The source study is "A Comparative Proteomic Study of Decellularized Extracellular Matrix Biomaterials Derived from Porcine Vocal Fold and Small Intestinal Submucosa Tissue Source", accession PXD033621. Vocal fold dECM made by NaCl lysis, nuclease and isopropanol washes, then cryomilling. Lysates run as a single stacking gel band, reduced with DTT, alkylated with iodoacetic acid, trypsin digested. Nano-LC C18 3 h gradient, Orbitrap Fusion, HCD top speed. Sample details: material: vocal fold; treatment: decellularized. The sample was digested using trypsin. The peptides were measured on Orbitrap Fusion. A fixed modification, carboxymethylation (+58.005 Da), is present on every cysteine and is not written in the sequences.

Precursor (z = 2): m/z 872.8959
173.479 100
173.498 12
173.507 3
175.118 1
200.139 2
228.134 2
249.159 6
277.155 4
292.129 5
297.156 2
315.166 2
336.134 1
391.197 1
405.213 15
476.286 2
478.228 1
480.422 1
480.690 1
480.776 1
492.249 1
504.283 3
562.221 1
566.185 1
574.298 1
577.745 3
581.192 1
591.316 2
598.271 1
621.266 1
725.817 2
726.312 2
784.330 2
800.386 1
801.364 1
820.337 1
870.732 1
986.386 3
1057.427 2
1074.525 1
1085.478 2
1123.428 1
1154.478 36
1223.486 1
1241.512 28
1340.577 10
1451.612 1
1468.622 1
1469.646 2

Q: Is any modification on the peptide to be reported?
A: No, there is none to report.

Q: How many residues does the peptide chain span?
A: Its length is 15 residues.

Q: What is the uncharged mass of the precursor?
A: With 1.00728 as the proton mass, (m/z − 1.00728) × 2 = 1743.777 Da.

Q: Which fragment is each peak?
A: 175.118 y1, 200.139 int(QV-CO), 228.134 int(QV), 249.159 a2, 277.155 b2, 292.129 int(YQ), 297.156 int(QVS-H2O), 315.166 int(QVS), 336.134 y2, 391.197 int(YQV), 405.213 b3, 476.286 a4, 478.228 int(YQVS), 504.283 b4, 577.745 y10(2+), 591.316 b5, 598.271 y4, 621.266 y11(2+), 725.817 y13-H2O(2+), 726.312 y13-NH3(2+), 784.330 y6, 986.386 y8, 1057.427 y9, 1154.478 y10, 1223.486 y11-H2O, 1241.512 y11, 1340.577 y12, 1451.612 y13-NH3, 1468.622 y13

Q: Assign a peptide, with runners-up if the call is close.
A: LYQVSPADSGEYVCR (confidence 99%)